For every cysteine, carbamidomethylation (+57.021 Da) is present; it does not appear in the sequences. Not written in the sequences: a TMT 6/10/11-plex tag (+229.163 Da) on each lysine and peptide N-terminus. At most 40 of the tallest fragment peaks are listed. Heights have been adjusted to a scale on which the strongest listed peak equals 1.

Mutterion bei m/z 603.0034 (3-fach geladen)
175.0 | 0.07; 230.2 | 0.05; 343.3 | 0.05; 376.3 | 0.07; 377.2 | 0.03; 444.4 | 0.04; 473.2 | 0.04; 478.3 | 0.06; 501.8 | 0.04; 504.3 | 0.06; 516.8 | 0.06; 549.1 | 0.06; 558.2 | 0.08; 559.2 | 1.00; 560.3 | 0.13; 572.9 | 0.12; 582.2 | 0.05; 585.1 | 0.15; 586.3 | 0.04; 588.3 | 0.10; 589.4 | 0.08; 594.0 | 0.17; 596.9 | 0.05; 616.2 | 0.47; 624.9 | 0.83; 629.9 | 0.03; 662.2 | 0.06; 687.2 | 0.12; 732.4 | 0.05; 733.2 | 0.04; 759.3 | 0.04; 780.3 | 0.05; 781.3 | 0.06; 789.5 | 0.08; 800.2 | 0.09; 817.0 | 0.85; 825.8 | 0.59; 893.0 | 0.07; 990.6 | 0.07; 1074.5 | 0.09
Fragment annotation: none made
Assignment: not identified

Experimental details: Sample origin: Homo sapiens. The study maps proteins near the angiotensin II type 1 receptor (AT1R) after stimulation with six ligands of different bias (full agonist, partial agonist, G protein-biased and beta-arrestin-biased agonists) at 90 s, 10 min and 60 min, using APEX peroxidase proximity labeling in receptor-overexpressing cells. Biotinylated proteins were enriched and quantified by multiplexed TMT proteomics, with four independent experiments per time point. The sample: material: cells (streptavidin-enriched proximity-labeled proteins); genotype: doxycycline-inducible AT1R-APEX overexpression; extract: biotin-streptavidin enrichment; method: TMT multiplexed labeling, Orbitrap. Peptides were produced with trypsin as the protease. Spectra were acquired by CID fragmentation. Fragment tolerance: 0.5 m/z.